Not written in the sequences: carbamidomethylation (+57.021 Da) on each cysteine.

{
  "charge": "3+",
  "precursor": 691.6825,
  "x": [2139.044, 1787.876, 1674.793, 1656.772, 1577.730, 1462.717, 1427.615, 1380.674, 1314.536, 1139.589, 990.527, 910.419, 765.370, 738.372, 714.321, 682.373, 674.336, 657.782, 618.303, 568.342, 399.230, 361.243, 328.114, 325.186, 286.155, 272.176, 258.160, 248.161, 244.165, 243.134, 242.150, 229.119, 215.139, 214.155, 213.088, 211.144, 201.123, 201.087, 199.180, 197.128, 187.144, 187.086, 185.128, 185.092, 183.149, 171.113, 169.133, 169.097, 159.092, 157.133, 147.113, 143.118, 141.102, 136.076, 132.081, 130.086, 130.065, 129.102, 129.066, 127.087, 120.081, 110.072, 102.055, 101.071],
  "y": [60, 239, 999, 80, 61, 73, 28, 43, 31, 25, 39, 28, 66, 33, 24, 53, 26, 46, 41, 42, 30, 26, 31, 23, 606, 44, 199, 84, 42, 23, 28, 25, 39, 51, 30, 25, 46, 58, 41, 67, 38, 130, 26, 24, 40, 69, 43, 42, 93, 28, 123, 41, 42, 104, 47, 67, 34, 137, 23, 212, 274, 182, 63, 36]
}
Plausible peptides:
  VWIPDDEEVWRSAELTK (confidence 99%)
Modified residues: none
Calculated mass: 2072.0215 Da
Mass error: +2.0 ppm
Explained intensity: 61%
Backbone bonds with an ion: 9 of 16
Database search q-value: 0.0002
From protein: Unconventional myosin-Va (myo5aa, A0AB32TCA0)
Protein positions: 15-31
Taxon: Danio rerio
Neutral mass: 2072.026 Da
Explained peaks:
m/z 102.055: immonium E
m/z 129.102: y1-H2O+
m/z 130.086: y1-NH3+
m/z 147.113: y1+
m/z 159.092: immonium W
m/z 183.149: int(IP-CO)
m/z 185.092: int(PD-CO)
m/z 187.144: int(LT-CO)
m/z 197.128: int(LT-H2O)
m/z 201.087: int(AE)
m/z 201.123: int(EV-CO)
m/z 211.144: int(IP)
m/z 213.088: int(PD)
m/z 215.139: int(LT)
m/z 229.119: int(EV)
m/z 243.134: int(EL)
m/z 248.161: y2+
m/z 258.160: a2+
m/z 286.155: b2+
m/z 328.114: int(PDD)
m/z 361.243: y3+
m/z 674.336: y11++
m/z 990.527: y8+
m/z 1462.717: y12+
m/z 1577.730: y13+
m/z 1656.772: y14-H2O+
m/z 1674.793: y14+
m/z 1787.876: y15+

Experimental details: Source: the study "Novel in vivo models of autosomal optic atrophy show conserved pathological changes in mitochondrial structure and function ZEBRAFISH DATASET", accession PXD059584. The sample under study is from Danio rerio. Experimental condition: material: larval heads. Proteins were subjected to digestion with trypsin. Instrument = Q Exactive. Charge deconvolution was applied to those fragments whose charge was readable.